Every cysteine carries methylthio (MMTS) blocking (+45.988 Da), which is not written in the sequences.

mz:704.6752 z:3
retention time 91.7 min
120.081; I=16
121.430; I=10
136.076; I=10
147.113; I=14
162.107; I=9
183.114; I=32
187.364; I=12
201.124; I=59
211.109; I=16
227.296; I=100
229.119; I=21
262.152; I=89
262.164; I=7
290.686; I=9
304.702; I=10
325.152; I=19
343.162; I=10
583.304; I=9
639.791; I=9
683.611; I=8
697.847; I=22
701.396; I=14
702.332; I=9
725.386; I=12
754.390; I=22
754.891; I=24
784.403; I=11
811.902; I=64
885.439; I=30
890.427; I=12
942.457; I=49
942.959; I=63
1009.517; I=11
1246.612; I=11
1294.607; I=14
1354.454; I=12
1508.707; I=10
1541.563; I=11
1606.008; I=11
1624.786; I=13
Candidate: EVNFDLNDRPQFFIDSR - 0.99
Mods: none
Calculated mass: 2111.0072 Da
Precursor mass error: -1.6 ppm
Explained intensity: 60%
Ion assignments:
120.08 → immonium F
201.12 → a2
211.11 → b2-H2O
229.12 → b2
262.15 → y2
325.15 → b3-H2O
343.16 → b3
583.30 → y9++
697.85 → y11++
754.39 → y12++
754.89 → y12++ isotope
784.40 → y6
811.90 → y13++
885.44 → y14++
942.46 → y15++
942.96 → y15++ isotope
1009.52 → y8

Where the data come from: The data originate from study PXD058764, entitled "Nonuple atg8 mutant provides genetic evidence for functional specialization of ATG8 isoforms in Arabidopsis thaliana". Sample organism: Arabidopsis thaliana. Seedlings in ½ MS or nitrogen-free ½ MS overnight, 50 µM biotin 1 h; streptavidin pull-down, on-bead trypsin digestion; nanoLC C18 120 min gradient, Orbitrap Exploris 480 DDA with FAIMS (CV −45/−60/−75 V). Sample details: strain: Col-0; material: seedlings, 7-day-old; extract: streptavidin pull-down of biotinylated proteins, on-bead trypsin digest. Proteolysis was carried out with trypsin. Instrument: Orbitrap Exploris 480 (fragmentation by HCD).